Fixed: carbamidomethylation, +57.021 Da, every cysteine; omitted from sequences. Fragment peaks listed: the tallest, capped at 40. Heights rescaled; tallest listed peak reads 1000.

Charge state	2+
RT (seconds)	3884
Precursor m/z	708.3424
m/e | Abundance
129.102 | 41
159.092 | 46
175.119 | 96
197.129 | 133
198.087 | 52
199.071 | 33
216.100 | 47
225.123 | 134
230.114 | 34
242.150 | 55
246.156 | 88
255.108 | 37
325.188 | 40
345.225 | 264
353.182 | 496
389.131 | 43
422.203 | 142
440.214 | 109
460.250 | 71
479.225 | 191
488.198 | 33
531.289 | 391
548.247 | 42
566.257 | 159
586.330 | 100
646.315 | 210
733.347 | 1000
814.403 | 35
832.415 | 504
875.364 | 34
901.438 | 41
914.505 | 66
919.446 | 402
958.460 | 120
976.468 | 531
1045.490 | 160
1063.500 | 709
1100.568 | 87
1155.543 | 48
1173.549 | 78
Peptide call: [-17.0265]-QLQSGSVSDADVAR
ID confidence: near certain, 99%
Formula: C57H94N18O24 | Precursor mass error: +1.0 ppm | Measured neutral mass: 1414.670 Da | Order taken from the database: Q1-L2
What each peak is: 175.12 = y1, 197.13 = a2, 198.09 = internal QS-H2O, 216.10 = internal QS, 225.12 = b2, 242.15 = internal LQ, 246.16 = y2, 325.19 = a3, 345.23 = y3, 353.18 = b3, 389.13 = internal SDAD, 422.20 = b4-H2O, 440.21 = b4, 460.25 = y4, 479.23 = b5-H2O, 531.29 = y5, 566.26 = b6-H2O, 646.32 = y6, 733.35 = y7, 814.40 = y8-H2O, 832.42 = y8, 901.44 = y9-H2O, 919.45 = y9, 958.46 = y10-H2O, 976.47 = y10, 1045.49 = y11-H2O, 1063.50 = y11, 1173.55 = y12-H2O

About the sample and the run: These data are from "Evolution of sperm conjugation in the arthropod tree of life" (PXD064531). Enzyme used for proteolysis: trypsin. Which instrument? Orbitrap Fusion Lumos.